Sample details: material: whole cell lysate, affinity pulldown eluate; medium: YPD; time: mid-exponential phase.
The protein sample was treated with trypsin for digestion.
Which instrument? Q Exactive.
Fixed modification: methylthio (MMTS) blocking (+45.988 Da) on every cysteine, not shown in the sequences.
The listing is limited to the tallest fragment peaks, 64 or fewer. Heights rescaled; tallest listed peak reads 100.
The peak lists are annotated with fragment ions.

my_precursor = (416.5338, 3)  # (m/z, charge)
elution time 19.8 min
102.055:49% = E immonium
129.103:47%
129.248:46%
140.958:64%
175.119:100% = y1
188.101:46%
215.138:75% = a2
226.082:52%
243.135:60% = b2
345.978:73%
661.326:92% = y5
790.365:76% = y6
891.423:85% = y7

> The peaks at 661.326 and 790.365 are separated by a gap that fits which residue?
Measured gap 129.039 versus residue mass 129.043: a match to glutamate (E).

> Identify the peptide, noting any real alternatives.
IENTEEDNKR [confident]